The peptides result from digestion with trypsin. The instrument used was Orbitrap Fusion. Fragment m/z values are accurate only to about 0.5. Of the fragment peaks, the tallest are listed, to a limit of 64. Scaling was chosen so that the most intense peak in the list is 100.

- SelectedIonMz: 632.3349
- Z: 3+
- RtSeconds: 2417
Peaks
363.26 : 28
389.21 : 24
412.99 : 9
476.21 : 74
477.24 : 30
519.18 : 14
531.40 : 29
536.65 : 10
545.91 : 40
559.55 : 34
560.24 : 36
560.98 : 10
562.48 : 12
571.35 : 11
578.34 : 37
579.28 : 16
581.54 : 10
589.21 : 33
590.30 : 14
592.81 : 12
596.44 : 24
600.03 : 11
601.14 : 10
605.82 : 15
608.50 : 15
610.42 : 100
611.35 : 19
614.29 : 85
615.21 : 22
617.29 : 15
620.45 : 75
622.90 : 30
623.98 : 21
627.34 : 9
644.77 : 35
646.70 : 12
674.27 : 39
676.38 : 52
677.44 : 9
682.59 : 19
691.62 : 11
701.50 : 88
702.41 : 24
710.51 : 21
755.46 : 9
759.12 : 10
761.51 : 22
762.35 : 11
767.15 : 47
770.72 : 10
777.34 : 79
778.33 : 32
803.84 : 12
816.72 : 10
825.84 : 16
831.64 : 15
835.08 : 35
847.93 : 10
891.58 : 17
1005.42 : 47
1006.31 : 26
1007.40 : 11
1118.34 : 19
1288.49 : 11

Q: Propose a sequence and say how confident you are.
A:
1. LIEYEIEDITSIIESK (confidence 0.99)

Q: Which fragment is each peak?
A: 610.42 [b10(2+)] | 701.50 [b12-H2O(2+)] | 777.34 [y7] | 476.21 [y4] | 676.38 [y6] | 1005.42 [b8 or y9] | 767.15 [b13(2+)] | 560.24 [b9(2+)] | 835.08 [y14(2+)] | 644.77 [b11-H2O(2+)] | 589.21 [y5] | 778.33 [y7 iso1] | 477.24 [y4 iso1] | 363.26 [y3] | 389.21 [y7(2+)] | 761.51 [y13-H2O(2+) or b6] | 710.51 [b12(2+)] | 891.58 [y15(2+)] | 831.64 [b14(2+)] | 590.30 [y5 iso1] | 519.18 [b4] | 677.44 [y6 iso1]

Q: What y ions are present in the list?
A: y3, y4, y5, y6, y7, y14 and y15.

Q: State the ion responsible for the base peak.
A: The m/z 610.42 peak is b10(2+), meaning the first 10 residues (LIEYEIEDIT), charge 2+.

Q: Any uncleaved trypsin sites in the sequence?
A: No, none.